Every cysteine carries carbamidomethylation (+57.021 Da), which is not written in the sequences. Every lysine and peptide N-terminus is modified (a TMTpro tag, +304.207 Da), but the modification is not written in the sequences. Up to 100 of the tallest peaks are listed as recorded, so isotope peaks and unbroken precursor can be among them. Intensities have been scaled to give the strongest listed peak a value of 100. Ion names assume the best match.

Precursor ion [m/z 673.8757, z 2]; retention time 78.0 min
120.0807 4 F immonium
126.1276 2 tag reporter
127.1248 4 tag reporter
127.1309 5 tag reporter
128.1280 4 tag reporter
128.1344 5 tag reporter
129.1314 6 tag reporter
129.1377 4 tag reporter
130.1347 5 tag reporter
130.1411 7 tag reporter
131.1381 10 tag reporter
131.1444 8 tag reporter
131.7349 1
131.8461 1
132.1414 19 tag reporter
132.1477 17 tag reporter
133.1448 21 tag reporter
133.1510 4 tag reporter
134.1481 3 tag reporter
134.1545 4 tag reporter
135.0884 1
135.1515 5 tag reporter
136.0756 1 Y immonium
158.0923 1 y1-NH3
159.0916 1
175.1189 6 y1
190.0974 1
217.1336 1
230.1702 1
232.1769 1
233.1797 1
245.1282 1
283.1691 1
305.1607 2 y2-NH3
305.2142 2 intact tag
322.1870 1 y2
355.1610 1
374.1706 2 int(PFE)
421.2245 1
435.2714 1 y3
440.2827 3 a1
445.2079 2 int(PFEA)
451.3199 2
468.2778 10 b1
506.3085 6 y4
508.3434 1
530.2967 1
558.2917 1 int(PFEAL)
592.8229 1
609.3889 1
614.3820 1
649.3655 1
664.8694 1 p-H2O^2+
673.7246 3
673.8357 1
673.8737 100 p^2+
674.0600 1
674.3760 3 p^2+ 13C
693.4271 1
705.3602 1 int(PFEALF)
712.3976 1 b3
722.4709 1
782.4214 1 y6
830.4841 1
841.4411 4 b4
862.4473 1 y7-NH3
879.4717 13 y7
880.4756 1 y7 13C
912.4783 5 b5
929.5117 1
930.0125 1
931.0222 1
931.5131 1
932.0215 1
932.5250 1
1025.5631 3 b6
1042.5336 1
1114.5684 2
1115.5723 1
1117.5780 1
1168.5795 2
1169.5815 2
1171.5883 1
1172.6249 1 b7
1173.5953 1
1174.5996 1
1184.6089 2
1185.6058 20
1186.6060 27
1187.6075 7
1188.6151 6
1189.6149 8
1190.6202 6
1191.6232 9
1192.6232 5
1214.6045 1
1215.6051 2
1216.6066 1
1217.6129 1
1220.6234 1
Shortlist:
1. YPFEALFR | 0.99
PTMs: only the fixed ones; Chemical formula: C60[13C]7H96N12[15N]2O15; Calculated monoisotopic mass: 1345.7355 Da; Matched intensity: 69%; Backbone bonds with an ion: 7 of 7; From protein: Vacuolar protein sorting-associated protein 52 homolog (Vps52, Q8C754); Observed mass: 1345.737 Da

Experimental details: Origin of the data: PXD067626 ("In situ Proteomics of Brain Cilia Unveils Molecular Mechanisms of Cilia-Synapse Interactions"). Biological source: Mus musculus. Experimental condition: extract: streptavidin-enriched biotinylated proteins; fraction: fraction 10. The protease here was trypsin. Frag. method: HCD.